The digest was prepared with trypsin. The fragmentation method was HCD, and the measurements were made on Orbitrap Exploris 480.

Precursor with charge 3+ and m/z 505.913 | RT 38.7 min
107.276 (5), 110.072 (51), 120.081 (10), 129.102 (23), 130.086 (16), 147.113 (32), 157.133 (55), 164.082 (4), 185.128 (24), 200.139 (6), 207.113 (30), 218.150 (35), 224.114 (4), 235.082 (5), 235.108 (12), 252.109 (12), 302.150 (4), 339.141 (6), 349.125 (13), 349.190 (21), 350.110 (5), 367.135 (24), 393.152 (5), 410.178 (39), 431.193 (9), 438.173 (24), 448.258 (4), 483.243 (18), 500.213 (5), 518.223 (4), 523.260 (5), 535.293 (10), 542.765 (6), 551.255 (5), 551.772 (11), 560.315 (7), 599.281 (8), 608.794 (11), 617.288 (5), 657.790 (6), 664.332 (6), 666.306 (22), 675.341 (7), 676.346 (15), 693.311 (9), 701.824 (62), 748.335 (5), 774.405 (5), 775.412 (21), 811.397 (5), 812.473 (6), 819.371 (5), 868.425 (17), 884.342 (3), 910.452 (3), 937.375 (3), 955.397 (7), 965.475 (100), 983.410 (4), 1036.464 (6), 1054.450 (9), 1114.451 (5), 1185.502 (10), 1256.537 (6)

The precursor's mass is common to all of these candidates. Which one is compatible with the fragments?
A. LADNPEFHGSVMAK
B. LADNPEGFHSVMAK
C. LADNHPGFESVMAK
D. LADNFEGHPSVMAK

Option C. Counting the matched b and y ions gives 10 for A, 10 for B, 16 for C and 10 for D.

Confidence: 0.99
Explained peaks: 110.072 imm. H; 120.081 imm. F; 129.102 y1-H2O; 130.086 y1-NH3; 147.113 y1; 157.133 a2; 185.128 b2; 200.139 y2-H2O; 218.150 y2; 224.114 int(NH-CO); 252.109 int(NH); 302.150 int(PGF); 349.190 y3; 367.135 int(DNH); 431.193 int(PGFE); 438.173 int(ADNH); 448.258 y4; 483.243 y9++; 518.223 int(PGFES); 523.260 a5; 535.293 y5; 542.765 y10-H2O++; 551.255 b5; 551.772 y10++; 608.794 y11++; 657.790 y12-NH3++; 664.332 y6; 666.306 y12++; 693.311 y13-NH3++; 701.824 y13++; 811.397 y7; 868.425 y8; 965.475 y9